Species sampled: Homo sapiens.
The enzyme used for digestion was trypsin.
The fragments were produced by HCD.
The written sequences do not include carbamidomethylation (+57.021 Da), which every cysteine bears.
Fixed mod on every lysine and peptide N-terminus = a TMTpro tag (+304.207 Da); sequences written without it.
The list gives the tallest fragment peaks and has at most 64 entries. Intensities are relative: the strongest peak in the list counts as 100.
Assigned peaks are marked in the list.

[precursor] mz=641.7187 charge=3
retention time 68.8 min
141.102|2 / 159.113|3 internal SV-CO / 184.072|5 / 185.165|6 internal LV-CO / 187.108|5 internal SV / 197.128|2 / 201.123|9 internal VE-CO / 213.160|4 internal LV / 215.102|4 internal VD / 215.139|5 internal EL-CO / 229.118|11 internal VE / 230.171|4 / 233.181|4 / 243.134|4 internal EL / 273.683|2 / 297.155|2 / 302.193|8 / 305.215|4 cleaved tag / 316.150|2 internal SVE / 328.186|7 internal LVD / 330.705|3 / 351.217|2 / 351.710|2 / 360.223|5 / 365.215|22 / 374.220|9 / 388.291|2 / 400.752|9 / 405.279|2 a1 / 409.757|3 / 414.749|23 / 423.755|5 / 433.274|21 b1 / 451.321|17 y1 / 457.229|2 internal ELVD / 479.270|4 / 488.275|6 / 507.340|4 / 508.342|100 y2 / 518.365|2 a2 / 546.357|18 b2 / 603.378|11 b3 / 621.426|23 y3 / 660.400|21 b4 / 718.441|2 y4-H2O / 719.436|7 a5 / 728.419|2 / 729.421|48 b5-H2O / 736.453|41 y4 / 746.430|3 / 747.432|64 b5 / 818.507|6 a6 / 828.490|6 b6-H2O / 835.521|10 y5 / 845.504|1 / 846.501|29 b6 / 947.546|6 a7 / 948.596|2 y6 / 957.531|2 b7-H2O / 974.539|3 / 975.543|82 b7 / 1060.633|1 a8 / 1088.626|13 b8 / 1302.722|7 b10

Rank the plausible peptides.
{"QLGGSVELVDIGK": "secure"}

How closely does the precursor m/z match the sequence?
The mass error is +0.5 ppm, as the calculated m/z is 641.7184.

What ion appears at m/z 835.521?
For m/z 835.521, the assignment is y5: the last 5 residues (VDIGK), charge 1+.